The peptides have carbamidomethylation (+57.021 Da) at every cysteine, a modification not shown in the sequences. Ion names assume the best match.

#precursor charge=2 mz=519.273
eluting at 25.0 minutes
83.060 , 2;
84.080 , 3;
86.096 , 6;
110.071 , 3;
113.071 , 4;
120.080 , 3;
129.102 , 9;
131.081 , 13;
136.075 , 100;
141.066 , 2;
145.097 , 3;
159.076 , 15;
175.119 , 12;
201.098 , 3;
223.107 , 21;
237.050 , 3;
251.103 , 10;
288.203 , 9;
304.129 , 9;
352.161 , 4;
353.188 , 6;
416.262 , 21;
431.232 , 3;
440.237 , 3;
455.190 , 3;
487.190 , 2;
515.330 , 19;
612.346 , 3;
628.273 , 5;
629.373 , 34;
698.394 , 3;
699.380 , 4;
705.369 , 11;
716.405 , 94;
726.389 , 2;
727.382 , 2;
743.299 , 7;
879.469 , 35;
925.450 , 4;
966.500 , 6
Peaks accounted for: 86.096: imm. L/I, 131.081: a2, 136.075: imm. Y, 141.066: b2-18, 159.076: b2, 175.119: y1, 223.107: internal-SY-28, 251.103: internal-SY, 288.203: y2, 304.129: b3-18, 416.262: y3, 431.232: y7-18^2+, 440.237: y7^2+, 515.330: y4, 612.346: y5-17, 629.373: y5, 698.394: y6-18, 699.380: y6-17, 716.405: y6, 879.469: y7, 966.500: y8
Leading candidate: ASYSNVQLR (near certain)
Modifications: none
Elemental formula: C44H72N14O15
Monoisotopic mass: 1036.5302 Da
Bond coverage: 8 of 8
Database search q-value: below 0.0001
Order taken from the database: none

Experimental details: Source species: Prevotella intermedia ATCC 25611 = DSM 20706. The sample: strain: ATCC 25611. Proteins were cut into peptides with trypsin. The peptides were measured on Orbitrap Fusion Lumos.